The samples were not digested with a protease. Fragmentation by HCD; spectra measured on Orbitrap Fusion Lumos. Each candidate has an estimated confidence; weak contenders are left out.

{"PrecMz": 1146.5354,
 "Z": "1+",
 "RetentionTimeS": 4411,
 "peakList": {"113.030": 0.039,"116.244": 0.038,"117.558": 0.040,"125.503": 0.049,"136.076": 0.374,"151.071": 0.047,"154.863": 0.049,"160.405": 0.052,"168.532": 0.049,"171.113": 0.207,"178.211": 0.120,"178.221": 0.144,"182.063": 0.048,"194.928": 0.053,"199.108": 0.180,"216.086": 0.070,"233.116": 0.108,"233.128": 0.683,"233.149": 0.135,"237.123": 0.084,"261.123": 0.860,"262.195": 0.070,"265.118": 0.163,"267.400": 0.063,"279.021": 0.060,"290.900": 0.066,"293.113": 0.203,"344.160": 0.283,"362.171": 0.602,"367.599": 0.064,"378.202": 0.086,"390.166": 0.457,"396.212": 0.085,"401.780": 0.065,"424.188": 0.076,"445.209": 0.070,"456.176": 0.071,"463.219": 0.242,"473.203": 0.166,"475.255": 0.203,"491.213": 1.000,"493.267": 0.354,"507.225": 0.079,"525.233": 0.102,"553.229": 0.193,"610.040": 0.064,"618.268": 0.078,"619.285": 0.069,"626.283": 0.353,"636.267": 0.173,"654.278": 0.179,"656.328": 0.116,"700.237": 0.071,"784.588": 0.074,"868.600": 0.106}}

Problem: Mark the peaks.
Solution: y2 (233.15) | y3 (396.21) | y4 (493.27) | y5 (656.33) | b2 (199.11) | b3 (362.17) | b4 (491.21) | b5 (654.28) | y3-H2O (378.20) | y4-H2O (475.26) | b4-H2O (473.20) | b5-H2O (636.27) | a2 (171.11) | a4 (463.22) | a5 (626.28) | int PYE (390.17) | int YPY (424.19) | int YEY (456.18) | int YPYT (525.23) | int PYEY (553.23) | immonium Y (136.08)

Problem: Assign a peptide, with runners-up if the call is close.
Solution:
#1 TPYEYPYTL | 0.99

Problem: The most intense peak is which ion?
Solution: It is b4 at m/z 491.213: the first 4 residues (TPYE), charge 1+.

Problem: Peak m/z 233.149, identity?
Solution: mz=233.149; ion=y2; description=the last 2 residues (TL), charge 1+

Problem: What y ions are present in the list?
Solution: y2, y3, y4 and y5.

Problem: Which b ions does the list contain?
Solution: b2, b3, b4 and b5.